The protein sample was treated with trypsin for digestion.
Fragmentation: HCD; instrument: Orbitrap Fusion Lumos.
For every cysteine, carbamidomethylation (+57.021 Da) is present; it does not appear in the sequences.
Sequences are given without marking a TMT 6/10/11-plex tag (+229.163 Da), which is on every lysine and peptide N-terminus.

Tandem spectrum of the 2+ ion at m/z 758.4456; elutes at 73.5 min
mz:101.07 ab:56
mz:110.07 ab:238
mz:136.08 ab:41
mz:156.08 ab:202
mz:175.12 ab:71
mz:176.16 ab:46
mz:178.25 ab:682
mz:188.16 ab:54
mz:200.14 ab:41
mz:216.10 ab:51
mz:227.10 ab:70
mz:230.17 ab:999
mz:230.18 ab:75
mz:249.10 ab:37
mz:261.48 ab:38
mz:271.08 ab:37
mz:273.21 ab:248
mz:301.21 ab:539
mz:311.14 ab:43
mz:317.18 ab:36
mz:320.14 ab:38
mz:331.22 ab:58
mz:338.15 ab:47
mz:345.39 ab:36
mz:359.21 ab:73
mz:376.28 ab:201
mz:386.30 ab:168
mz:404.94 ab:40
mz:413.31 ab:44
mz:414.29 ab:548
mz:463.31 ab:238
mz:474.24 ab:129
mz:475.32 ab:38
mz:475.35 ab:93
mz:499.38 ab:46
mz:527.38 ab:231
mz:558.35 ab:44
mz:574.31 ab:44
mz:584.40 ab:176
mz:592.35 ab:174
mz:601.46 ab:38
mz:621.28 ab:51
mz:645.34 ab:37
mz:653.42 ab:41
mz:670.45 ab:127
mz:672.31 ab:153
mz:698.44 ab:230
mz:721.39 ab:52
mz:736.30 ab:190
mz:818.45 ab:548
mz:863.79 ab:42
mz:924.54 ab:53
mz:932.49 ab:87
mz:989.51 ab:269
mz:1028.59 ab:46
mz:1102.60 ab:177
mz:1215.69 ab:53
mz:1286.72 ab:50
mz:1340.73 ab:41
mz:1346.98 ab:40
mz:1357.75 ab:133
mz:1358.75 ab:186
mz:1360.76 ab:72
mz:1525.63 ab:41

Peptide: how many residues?
The peptide is 10 residues long.

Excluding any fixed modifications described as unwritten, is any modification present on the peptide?
No, there is none to report.

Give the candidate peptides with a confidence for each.
AIIGNPEESK
Reliability: confident

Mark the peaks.
376.28 y1
463.31 y2
592.35 y3
721.39 y4
818.45 y5
932.49 y6
989.51 y7
1102.60 y8
1215.69 y9
301.21 b1
414.29 b2
527.38 b3
584.40 b4
698.44 b5
924.54 b7
273.21 a1
386.30 a2
499.38 a3
670.45 a5
227.10 internal-PE
230.17 tag ion